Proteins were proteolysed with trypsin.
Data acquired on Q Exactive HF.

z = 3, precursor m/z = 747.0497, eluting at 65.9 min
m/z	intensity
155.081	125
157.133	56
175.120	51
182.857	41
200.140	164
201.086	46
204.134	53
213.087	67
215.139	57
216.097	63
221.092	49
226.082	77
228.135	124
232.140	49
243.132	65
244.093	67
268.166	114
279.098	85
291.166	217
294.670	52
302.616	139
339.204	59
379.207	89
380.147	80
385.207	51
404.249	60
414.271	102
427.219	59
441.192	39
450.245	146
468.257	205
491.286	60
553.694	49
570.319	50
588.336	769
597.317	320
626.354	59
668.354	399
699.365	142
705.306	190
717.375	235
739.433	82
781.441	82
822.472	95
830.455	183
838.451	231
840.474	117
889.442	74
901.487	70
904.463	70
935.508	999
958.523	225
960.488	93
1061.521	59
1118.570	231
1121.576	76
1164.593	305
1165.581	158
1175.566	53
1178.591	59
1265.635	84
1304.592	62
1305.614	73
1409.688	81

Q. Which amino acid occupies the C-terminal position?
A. Lysine, K.

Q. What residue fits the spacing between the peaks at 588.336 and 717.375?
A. The step is 129.039; glutamate (E) has residue mass 129.043 and matches it.

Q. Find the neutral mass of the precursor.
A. Computed: 2238.127 Da. Method: (m/z − 1.00728) × 3.

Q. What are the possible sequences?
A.
1. KATLPDLTYDYGALEPSISGK [fairly confident]

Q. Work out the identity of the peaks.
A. y6 at 588.336 | y7 at 717.375 | b10 at 1118.570 | y10 at 958.523 | y3 at 291.166 | int(PDLTYD) at 705.306 | y8 at 830.455 | b2 at 200.140 | y7-H2O at 699.365 | b8 at 840.474 | b4 at 414.271 | b8-H2O at 822.472 | b7 at 739.433 | b13 at 1409.688 | int(TYD) at 380.147 | y11 at 1121.576 | y9 at 901.487 | y5 at 491.286 | y4 at 404.249 | int(TLPD) at 427.219 | b6 at 626.354 | y2 at 204.134 | y6 2+ at 294.670 | int(PSIS) at 385.207 | y6-H2O at 570.319

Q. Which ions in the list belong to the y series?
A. y2, y3, y4, y5, y6, y7, y8, y9, y10 and y11.